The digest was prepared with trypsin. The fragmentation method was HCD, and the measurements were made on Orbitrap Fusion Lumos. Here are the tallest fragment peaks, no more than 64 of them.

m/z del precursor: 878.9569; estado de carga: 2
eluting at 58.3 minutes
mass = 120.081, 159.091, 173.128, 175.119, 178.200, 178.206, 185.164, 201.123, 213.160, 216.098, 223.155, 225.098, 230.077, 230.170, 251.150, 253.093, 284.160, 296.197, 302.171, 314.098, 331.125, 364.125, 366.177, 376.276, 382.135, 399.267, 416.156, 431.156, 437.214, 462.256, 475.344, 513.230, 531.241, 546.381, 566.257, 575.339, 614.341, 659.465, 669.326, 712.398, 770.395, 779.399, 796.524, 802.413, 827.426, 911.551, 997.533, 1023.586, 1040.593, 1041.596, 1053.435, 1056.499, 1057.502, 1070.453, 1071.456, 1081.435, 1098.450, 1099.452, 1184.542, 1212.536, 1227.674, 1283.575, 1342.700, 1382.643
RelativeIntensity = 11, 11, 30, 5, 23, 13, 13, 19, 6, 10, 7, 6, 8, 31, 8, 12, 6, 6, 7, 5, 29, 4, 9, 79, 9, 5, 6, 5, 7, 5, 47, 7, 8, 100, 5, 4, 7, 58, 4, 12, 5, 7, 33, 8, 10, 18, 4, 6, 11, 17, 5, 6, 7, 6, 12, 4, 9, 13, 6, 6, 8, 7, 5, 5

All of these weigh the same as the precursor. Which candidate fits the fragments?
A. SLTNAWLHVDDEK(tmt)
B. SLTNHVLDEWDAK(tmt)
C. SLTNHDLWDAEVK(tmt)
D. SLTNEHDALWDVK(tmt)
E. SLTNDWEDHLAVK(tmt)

Selected: E, SLTNDWEDHLAVK(tmt).

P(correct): 99%
Fragment matches:
ion	m/z
imm W	159.091
a2	173.128
b2	201.123
int. TN	216.098
int. HL-CO	223.155
int. DH-CO	225.098
int. ND	230.077
tag ion	230.170
int. HL	251.150
int. DH	253.093
b3-H2O	284.160
b3	302.171
int. TND	331.125
int. EDH-H2O	364.125
int. DHL	366.177
y1	376.276
int. EDH	382.135
int. NDW	416.156
int. DWE	431.156
int. DHLA	437.214
y2	475.344
b5-H2O	513.230
b5	531.241
y3	546.381
y4	659.465
y5	796.524
y6	911.551
y7	1040.593
a9	1070.453
b9	1098.450